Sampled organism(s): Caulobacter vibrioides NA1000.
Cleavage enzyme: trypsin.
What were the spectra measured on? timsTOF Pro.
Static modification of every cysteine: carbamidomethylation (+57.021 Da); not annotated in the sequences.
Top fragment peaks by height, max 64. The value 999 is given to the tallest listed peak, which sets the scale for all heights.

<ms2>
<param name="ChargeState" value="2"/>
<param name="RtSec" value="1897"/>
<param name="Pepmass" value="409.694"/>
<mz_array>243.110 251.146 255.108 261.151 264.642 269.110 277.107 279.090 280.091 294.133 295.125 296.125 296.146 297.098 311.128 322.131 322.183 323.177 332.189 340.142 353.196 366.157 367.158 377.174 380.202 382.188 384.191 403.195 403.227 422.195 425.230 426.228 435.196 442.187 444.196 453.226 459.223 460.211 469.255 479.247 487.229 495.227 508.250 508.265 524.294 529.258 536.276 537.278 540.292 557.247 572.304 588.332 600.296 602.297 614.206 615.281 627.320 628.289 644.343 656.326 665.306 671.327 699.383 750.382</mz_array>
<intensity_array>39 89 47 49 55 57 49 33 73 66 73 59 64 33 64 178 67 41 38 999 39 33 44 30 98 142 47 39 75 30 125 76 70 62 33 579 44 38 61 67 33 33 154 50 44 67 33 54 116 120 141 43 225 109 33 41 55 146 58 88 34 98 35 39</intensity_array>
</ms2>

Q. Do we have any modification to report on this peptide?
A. No, none to report.

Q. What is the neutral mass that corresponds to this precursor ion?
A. Neutral mass: 817.373 Da; formula: (m/z − 1.00728) × 2.

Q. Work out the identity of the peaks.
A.
y4	479.247
b3	340.142
b4	453.226
b5	600.296
b6	671.327
b3-H2O	322.131
a4	425.230
MHL internal	382.188
HLFA internal	469.255
MHLF internal	529.258

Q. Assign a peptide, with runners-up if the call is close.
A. AMHLFAE
Match confidence: good, 85%
Other possibilities: anything else (speculative, 15%)

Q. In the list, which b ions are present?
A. b3, b4, b5 and b6.

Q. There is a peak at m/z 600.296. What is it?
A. m/z 600.296 is assigned as b5, that is, the first 5 residues (AMHLF), charge 1+.